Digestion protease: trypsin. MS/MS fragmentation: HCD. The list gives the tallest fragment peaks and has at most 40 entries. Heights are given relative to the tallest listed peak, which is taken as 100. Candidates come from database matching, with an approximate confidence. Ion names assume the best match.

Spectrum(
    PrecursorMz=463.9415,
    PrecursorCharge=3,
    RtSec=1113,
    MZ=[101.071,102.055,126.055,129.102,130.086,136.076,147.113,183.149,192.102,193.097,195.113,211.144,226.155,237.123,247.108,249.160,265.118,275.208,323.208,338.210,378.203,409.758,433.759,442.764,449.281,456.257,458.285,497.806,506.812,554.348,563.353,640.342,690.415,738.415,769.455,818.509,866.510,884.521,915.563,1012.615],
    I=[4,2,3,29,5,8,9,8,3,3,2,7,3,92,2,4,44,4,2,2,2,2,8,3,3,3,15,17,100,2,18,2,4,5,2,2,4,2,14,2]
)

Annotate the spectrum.
147.113 (y1 +K) | 275.208 (y2 +K) | 690.415 (y6) | 818.509 (y7 +K) | 409.758 (y7++) | 915.563 (y8 +P) | 458.285 (y8++) | 1012.615 (y9 +P) | 506.812 (y9++) | 338.210 (y9+++) | 563.353 (y10++ +I) | 265.118 (b2 +TY) | 378.203 (b3 +I) | 129.102 (y1-H2O) | 130.086 (y1-NH3) | 449.281 (y8-H2O++) | 497.806 (y9-H2O++) | 554.348 (y10-H2O++) | 247.108 (b2-H2O) | 237.123 (a2) | 183.149 (internal IP-CO) | 195.113 (internal PP) | 211.144 (internal IP) | 226.155 (internal PK) | 323.208 (internal PPK) | 102.055 (imm. E) | 136.076 (imm. Y)

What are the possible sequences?
* TYIPPKGETKKK 99%